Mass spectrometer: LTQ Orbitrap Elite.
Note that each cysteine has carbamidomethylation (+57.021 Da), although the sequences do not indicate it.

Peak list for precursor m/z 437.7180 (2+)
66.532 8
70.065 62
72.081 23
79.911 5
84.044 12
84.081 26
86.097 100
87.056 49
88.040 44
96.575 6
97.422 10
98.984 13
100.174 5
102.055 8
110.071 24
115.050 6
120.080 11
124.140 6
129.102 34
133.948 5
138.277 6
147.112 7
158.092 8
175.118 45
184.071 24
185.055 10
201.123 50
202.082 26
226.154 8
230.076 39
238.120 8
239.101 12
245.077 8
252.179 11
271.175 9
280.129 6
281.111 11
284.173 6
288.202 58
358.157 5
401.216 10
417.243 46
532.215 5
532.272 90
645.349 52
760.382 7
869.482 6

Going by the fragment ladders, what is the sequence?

Precursor (2+) at m/z 437.7180: neutral mass 873.421 Da.

y series, C-terminal residue first, counted from water plus a proton (19.018):
y1 175.118: +156.100 = R
y2 288.202: +113.084 = L/I
y3 417.243: +129.041 = perhaps E
y4 532.272: +115.029 = D
y5 645.349: +113.077 = L/I
y6 760.382: +115.033 = D
End of the y ladder to MH+: 114.05 = N

Reading, N- to C-terminus: NDLD[gap 129.041]LR (unresolved stretches are given as masses). L stands for leucine or isoleucine, which have the same mass.

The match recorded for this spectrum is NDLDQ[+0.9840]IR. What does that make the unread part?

129.041 Da is Q[+0.9840], whose residues add up to 129.043.
Total: 873.419 Da calculated, 873.421 Da from the precursor.

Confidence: 0.99
Assignments: 86.10: immonium L/I, 87.06: a(1), 88.04: immonium D, 158.09: y(1)-NH3, 175.12: y(1), 202.08: a(2), 230.08: b(2), 245.08: internal-DQ[+0.9840], 271.18: y(2)-NH3, 288.20: y(2), 358.16: internal-LDQ[+0.9840], 417.24: y(3), 532.27: y(4), 645.35: y(5), 760.38: y(6)